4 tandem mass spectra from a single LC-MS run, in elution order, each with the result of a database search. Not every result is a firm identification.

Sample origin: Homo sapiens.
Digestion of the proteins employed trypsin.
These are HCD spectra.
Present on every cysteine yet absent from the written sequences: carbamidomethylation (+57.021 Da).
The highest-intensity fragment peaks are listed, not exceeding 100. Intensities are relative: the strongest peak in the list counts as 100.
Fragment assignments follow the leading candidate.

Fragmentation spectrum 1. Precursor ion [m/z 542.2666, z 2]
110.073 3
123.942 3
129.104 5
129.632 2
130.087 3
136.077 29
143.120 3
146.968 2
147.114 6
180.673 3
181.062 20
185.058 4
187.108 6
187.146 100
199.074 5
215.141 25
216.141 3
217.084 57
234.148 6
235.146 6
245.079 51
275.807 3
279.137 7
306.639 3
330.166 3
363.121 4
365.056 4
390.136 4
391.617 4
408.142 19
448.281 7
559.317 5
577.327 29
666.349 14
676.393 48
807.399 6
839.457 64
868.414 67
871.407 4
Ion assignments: 147.11 -> y1 +K; 234.15 -> y2 +S; 448.28 -> y4 +TL; 577.33 -> y5 +E; 676.39 -> y6 +V; 839.46 -> y7 +Y; 245.08 -> b2 +DE; 408.14 -> b3 +Y; 129.10 -> y1-H2O; 130.09 -> y1-NH3; 559.32 -> y5-H2O; 390.14 -> b3-H2O; 217.08 -> a2; 187.15 -> internal TL-CO; 215.14 -> internal TL; 330.17 -> internal VET; 136.08 -> imm(Y)
Putative peptide: DEYVETLSK
Confidence: 99%
Modified residues: none | Backbone bonds with an ion: 6 of 8 | Observed mass: 1082.519 Da | Stretches of unproven order: D1-E2, T6-L7

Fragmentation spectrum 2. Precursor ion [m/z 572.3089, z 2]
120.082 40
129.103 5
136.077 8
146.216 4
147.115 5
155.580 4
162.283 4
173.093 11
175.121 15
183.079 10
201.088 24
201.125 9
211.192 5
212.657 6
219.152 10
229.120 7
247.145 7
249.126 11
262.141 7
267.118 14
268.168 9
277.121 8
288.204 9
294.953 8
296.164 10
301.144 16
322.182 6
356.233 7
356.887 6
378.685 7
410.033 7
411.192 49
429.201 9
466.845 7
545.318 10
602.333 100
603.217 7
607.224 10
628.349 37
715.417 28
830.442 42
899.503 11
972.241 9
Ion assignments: 175.12 -> y1 +R; 288.20 -> y2 +L; 602.33 -> y5 +GQE; 715.42 -> y6 +L; 830.44 -> y7 +D; 201.09 -> b2 +EA; 429.20 -> b4 +ID; 183.08 -> b2-H2O; 296.16 -> b3-H2O; 411.19 -> b4-H2O; 173.09 -> a2; 201.13 -> internal ID-CO; 229.12 -> internal ID
Putative peptide: EAIDLGQELR
Confidence: 99%
Modified residues: none | Backbone bonds with an ion: 6 of 9 | Observed mass: 1142.603 Da | Stretches of unproven order: E1-A2, G6-E8

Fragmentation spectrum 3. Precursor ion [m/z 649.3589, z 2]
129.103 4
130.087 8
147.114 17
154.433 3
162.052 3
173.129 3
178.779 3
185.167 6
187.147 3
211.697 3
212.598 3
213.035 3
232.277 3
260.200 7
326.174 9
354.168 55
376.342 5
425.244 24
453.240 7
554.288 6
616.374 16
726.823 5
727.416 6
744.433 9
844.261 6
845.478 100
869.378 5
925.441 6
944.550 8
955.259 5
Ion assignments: 147.11 -> y1 +K; 260.20 -> y2 +L; 616.37 -> y5 +NEL; 744.43 -> y6 +Q; 845.48 -> y7 +T; 944.55 -> y8 +V; 354.17 -> b3 +[-17.0265]-QEL; 453.24 -> b4 +V; 554.29 -> b5 +T; 925.44 -> b8 +QNE; 129.10 -> y1-H2O; 130.09 -> y1-NH3; 326.17 -> a3; 425.24 -> a4
Putative peptide: [-17.0265]-QELVTQNELLK
Confidence: 99%
Modified residues: cyclisation to pyroglutamate on the N-terminus | Backbone bonds with an ion: 7 of 10 | Observed mass: 1296.703 Da | Stretches of unproven order: Q1-L3, N7-E8

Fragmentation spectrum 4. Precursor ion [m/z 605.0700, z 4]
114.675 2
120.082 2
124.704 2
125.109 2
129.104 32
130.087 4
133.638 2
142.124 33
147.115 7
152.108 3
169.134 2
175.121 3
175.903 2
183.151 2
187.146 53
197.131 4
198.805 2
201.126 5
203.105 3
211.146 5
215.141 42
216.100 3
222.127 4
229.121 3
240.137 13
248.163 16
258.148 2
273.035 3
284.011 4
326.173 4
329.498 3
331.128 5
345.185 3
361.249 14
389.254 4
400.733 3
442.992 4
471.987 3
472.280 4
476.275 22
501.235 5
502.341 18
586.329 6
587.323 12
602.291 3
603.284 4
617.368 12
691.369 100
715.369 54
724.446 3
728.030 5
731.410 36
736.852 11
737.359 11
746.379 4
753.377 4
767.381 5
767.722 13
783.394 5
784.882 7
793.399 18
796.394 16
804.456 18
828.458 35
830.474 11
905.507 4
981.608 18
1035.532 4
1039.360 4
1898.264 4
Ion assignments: 147.12 -> y1 +K; 248.16 -> y2 +T; 361.25 -> y3 +I; 476.28 -> y4 +D; 691.37 -> y6 +SQ; 804.46 -> y7 +L; 905.51 -> y8 +T; 215.14 -> b2 +IT; 129.10 -> y1-H2O; 130.09 -> y1-NH3; 586.33 -> y5-H2O; 197.13 -> b2-H2O; 326.17 -> b3-H2O; 187.15 -> a2; 331.13 -> internal SQD
Putative peptide: ITEK[+42.0106]QDILNNSLTTLSQDITK
Confidence: 80%
Alternative assignments: [+42.0106]-ITEKQDILNNSLTTLSQDITK (confidence 10%)
Observed mass: 2416.251 Da